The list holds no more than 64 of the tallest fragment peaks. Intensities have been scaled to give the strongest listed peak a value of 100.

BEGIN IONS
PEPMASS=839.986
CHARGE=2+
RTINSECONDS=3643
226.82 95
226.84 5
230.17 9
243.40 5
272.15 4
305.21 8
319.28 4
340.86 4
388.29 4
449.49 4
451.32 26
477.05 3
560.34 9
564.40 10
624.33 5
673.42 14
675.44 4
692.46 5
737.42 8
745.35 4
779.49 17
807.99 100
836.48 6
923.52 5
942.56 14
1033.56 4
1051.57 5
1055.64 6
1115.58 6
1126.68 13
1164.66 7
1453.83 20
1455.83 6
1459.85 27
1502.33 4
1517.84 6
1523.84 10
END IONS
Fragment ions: y1 +K[+304.2071] (451.32), y2 +I (564.40), y3 +Q (692.46), y4 +S (779.49), y5 +Y (942.56), y6 +L (1055.64), y7 +A (1126.68), b3 +[+304.2071]-M[+15.9949]TA (624.33), b4 +L (737.42), b7 +YSQ (1115.58), y3-NH3 (675.44), b3-CH4SO (560.34), b4-CH4SO (673.42), b5-CH4SO (836.48), b6-CH4SO (923.52), b7-CH4SO (1051.57), b8-CH4SO (1164.66), prec-CH4SO 2+ (807.99), tag ion (305.21)
Best candidate: [+304.2071]-M[+15.9949]TALYSQIK[+304.2071] - very strong, 99%
Formula: C63[13C]14H129N13[15N]4O21S
Calculated mass: 1677.9621 Da
Share of listed intensity explained: 55%
Bonds covered: 7 of 8
Species: Bdellovibrio bacteriovorus
Neutral mass: 1677.957 Da

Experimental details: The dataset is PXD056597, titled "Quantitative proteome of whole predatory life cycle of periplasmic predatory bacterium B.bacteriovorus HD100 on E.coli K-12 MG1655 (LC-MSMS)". The analysed material came from Bdellovibrio bacteriovorus HD100. Proteolytic enzyme: trypsin. The instrument in this experiment was Orbitrap Fusion Lumos.